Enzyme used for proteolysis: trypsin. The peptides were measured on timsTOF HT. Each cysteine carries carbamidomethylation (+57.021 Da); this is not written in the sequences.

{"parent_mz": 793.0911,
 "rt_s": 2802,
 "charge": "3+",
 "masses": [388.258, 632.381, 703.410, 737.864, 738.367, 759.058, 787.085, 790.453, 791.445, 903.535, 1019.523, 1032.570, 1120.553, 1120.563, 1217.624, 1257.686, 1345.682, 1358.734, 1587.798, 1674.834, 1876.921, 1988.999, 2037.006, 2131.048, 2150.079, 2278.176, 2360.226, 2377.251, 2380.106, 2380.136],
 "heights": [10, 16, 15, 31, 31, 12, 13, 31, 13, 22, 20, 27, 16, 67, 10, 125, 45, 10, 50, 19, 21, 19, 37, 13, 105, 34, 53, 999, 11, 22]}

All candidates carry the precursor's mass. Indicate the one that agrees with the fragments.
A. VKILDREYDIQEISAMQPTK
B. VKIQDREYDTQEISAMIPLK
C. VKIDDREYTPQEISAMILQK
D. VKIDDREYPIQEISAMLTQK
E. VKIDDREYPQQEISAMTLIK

Answer: C
For the b and y ions, the match counts are 3 for A, 4 for B, 19 for C, 5 for D and 5 for E.

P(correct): 0.99
Interpreted peaks: 388.258 is y3, 632.381 is y5, 703.410 is y6, 737.864 is b12(2+), 738.367 is b12(2+) iso1, 787.085 is p-H2O(3+), 790.453 is y7, 903.535 is y8, 1019.523 is b8, 1032.570 is y9, 1120.563 is b9, 1217.624 is b10, 1257.686 is y11, 1345.682 is b11, 1358.734 is y12, 1587.798 is b13, 1674.834 is b14, 1876.921 is b16, 2037.006 is y17, 2150.079 is y18, 2278.176 is y19, 2377.251 is p